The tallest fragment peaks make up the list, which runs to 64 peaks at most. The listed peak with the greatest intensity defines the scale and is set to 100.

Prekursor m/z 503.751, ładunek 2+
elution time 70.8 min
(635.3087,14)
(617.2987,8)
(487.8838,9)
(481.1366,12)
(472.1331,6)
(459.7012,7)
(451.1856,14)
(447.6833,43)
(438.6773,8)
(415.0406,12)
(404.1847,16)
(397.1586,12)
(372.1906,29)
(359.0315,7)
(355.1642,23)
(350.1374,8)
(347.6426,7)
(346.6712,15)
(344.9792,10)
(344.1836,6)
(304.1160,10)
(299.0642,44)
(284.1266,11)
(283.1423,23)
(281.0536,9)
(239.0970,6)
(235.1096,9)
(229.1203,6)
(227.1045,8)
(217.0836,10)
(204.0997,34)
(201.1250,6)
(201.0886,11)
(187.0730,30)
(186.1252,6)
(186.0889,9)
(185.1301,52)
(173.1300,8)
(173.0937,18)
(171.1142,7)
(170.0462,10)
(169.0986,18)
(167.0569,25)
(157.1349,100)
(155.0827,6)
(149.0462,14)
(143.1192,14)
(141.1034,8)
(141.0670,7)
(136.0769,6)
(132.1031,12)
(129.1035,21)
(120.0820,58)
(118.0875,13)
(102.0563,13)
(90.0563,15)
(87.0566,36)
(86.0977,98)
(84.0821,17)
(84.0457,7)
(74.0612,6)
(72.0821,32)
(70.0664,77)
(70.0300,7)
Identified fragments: 70.0664 (imm. P) | 74.0612 (imm. T) | 86.0977 (imm. L/I) | 87.0566 (imm. N) | 90.0563 (y1) | 120.0820 (imm. F) | 141.1034 (PA-CO internal) | 157.1349 (a2) | 169.0986 (PA internal) | 185.1301 (b2) | 186.0889 (y2-H2O) | 187.0730 (y2-NH3) | 204.0997 (y2) | 217.0836 (DT internal) | 235.1096 (FS internal) | 283.1423 (PAN internal) | 304.1160 (SDT internal) | 350.1374 (FSD internal) | 355.1642 (y4-NH3) | 372.1906 (y4) | 451.1856 (FSDT internal) | 617.2987 (b6-H2O) | 635.3087 (b6)
Putative IDs:
  ALFSDTPANA (confidence 90%)
Formula: C44H67N11O16; Calculated mass: 1005.4767 Da; Bond coverage: 4 of 9; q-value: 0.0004; Organism: Homo sapiens; Measured neutral mass: 1005.487 Da; Residues the ladder does not order: A1-L2, F3-T6, P7-A8

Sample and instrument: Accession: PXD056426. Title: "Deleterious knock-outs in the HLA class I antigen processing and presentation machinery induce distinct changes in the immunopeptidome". Species of origin: Homo sapiens. The sample: strain: HAP1; material: cultured cells; extract: HLA class I immunopeptides (W6/32 immunoprecipitation). The spectra come from peptides that were not subjected to protease digestion. Instrument = Q Exactive HF; fragmentation = HCD.